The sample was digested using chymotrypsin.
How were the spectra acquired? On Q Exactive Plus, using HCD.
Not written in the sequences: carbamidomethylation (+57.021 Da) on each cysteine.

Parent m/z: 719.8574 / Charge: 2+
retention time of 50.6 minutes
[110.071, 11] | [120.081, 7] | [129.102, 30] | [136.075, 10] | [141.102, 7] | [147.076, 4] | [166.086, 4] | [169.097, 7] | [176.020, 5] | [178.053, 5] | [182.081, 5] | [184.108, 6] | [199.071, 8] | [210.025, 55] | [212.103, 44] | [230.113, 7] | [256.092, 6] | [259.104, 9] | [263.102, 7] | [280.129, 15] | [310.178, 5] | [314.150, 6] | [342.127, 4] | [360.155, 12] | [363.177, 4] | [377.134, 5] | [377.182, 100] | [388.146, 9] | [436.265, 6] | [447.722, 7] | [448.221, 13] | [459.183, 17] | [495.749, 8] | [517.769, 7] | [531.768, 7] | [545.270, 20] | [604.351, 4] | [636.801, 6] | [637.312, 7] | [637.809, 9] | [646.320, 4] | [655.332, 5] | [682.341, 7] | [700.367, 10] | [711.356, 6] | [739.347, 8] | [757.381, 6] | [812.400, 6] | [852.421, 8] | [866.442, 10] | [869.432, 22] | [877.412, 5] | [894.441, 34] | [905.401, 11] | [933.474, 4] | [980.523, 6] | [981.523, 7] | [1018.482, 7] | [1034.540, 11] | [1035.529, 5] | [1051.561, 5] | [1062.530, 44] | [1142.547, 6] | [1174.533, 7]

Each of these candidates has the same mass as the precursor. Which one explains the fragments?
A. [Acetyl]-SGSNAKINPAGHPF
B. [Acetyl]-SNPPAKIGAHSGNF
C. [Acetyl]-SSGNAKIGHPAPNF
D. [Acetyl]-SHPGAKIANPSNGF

The answer is C. Match counts for b and y ions: 10 for A, 4 for B, 20 for C and 3 for D.

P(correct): 99%
Marked peaks:
- y3, 377.182
- b11, 1062.530
- internal-PN, 212.103
- b9, 894.441
- y5, 545.270
- b5, 459.183
- y2, 280.129
- y4, 448.221
- y3-NH3, 360.155
- H immonium, 110.071
- y10-NH3, 1034.540
- b7, 700.367
- a9, 866.442
- b4, 388.146
- b13++ iso1, 637.809
- internal-SGN, 259.104
- y7, 739.347
- y8, 852.421
- b2-H2O, 199.071
- y6, 682.341
- b9++, 447.722
- internal-PA, 169.097
- b13++, 637.312
- y10-NH3++, 517.769
- b11++, 531.768
- internal-PA-CO, 141.102
- y2-NH3, 263.102
- F immonium, 120.081
- y9 iso1, 981.523
- y9, 980.523
- b3-H2O, 256.092
- b8, 757.381
- internal-PN-CO, 184.108
- precursor-NH3++, 711.356
- internal-KIGH, 436.265
- b12-NH3, 1142.547
- y13++, 655.332
- y10, 1051.561
- b9-NH3, 877.412
- internal-GHPA, 363.177
- y13-H2O++, 646.320
- y1, 166.086